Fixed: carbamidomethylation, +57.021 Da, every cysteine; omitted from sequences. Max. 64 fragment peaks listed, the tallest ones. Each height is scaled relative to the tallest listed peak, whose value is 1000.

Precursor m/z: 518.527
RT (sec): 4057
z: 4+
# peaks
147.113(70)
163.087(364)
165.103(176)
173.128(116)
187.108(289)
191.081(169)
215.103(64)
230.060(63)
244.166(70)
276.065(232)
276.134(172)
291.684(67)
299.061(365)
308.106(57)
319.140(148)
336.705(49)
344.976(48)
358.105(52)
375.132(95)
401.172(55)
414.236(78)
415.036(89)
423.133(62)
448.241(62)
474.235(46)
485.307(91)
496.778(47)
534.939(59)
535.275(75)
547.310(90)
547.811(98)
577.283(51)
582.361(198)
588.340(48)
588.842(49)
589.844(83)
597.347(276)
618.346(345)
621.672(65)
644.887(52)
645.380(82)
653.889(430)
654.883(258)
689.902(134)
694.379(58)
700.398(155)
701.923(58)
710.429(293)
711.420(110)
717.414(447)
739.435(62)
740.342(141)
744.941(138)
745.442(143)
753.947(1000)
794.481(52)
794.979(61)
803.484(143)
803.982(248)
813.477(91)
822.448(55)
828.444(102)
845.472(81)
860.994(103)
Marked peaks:
- y1, 147.113
- y9^2+, 547.811
- y10^2+, 597.347
- y11^2+, 653.889
- y12^2+, 710.429
- y13^2+, 753.947
- y14^2+, 803.484
- y15^2+, 860.994
- b1, 191.081
- y10-H2O^2+, 588.340
- y11-H2O^2+, 644.887
- y11-NH3^2+, 645.380
- y12-NH3^2+, 701.923
- y13-H2O^2+, 744.941
- y14-H2O^2+, 794.481
- a1, 163.087
- int. CDV, 375.132
- y10-H2O^2+ 13C, 588.842
- y13-H2O^2+ 13C, 745.442
- y14-H2O^2+ 13C, 794.979
- y14^2+ 13C, 803.982
Sequence: [+43.0058]-FCDVSLLVQGRELRAHK [very strong]
Modifications: carbamylation on the N-terminus
Molecular formula: C89H147N29O26S
Intensity explained: 44%
Backbone bonds with an ion: 9 of 16
Protein match: Zinc finger and BTB domain-containing protein 9 (ZBTB9, Q96C00)
Precursor neutral mass: 2070.079 Da
Order not fixed by the main ion series: Q9-H16

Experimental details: Sample origin: Homo sapiens. Experimental condition: strain: U2OS; treatment: hydroxyurea; time: 2 h; extract: His10-SUMO-2 conjugate purification (denaturing). The digest was prepared with trypsin. Fragmented by HCD.